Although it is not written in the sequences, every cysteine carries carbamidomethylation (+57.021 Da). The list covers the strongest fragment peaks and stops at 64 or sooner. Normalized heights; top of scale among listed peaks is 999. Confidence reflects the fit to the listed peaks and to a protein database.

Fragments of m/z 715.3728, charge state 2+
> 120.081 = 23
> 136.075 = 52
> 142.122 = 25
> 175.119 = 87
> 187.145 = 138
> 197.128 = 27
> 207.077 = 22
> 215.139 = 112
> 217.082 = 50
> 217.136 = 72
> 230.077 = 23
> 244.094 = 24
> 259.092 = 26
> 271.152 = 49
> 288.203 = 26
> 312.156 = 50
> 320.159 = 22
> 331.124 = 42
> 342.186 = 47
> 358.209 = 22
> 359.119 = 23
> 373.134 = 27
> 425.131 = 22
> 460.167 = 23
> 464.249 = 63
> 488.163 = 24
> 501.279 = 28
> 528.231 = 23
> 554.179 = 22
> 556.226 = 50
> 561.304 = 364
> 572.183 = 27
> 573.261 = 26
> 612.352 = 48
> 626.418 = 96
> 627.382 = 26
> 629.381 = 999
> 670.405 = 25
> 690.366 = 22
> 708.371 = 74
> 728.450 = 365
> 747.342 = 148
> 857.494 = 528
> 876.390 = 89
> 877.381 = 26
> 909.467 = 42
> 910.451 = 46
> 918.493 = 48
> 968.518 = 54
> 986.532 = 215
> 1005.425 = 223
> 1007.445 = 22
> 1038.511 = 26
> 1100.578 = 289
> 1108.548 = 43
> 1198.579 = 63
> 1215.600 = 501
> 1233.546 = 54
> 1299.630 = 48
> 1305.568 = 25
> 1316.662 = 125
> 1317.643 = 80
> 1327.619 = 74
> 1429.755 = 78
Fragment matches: y1 at 175.119 | a2 at 187.145 | b2-18 at 197.128 | b2 at 215.139 | internal-TD at 217.082 | internal-DN at 230.077 | internal-NE at 244.094 | internal-EE at 259.092 | y2 at 288.203 | b3-18 at 312.156 | internal-TDN at 331.124 | internal-PML at 342.186 | internal-DNE at 359.119 | internal-NEE at 373.134 | internal-TDNE at 460.167 | internal-DNEE at 488.163 | b5-17 at 556.226 | y5-17 at 612.352 | y5 at 629.381 | y6 at 728.450 | y7 at 857.494 | y8-18 at 968.518 | y8 at 986.532 | y9 at 1100.578 | y10-17 at 1198.579 | y10 at 1215.600 | y11-17 at 1299.630 | y11 at 1316.662
Call: ITDNEEVPMLLR (almost certain, 99%)
Calculated monoisotopic mass: 1428.7283 Da
Precursor error: +1.9 ppm
Share of listed intensity explained: 65%
Bonds covered: 9 of 11
Residues the ladder does not order: P8-L10

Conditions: Organisms in this study: Spodoptera frugiperda and Trichoplusia ni. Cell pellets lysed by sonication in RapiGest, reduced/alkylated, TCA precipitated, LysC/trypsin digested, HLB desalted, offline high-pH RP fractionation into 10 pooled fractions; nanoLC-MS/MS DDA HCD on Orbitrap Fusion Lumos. The sample: strain: High Five; material: cells; extract: tryptic peptides, high pH reversed-phase prefractionated; method: MaxQuant Andromeda peak list, HCD FTMS. Digested with trypsin. Note that fragments of known charge are reported as if singly charged.